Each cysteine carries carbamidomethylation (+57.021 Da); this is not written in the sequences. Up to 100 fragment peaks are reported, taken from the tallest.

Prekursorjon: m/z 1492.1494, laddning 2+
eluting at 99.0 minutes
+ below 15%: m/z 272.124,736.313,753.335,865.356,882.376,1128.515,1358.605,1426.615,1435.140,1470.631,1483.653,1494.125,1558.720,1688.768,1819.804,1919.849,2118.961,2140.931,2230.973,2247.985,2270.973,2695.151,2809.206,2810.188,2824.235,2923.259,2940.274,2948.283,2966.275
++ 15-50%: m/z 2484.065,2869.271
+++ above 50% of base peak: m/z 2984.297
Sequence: DGVIDVDEAQTMETVTEFVEGMQFDR, carrying a sodium ion in place of a proton (+21.982 Da) at an undetermined site
Confidence: 40%
Matched peaks: 753.335 -> y6+, 882.376 -> y7+, 1128.515 -> y9+, 1358.605 -> y11+, 1558.720 -> y13+, 1919.849 -> y16+, 2118.961 -> y18+, 2247.985 -> y19+, 2484.065 -> y21+, 272.124 -> b3+, 736.313 -> b7+, 865.356 -> b8+, 2230.973 -> b20+, 2809.206 -> b25+, 2695.151 -> y23-NH3+, 2270.973 -> b21-NH3+, 2810.188 -> b25+ M+1

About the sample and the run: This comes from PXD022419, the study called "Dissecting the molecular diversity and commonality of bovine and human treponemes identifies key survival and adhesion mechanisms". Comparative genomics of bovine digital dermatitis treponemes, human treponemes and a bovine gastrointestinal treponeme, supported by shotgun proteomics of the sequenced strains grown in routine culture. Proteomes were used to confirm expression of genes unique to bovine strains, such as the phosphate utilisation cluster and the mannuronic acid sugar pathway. Sample conditions: organism: Treponema phagedenis; material: cell pellet. The proteins had been digested by trypsin. The peptides were measured on Q Exactive.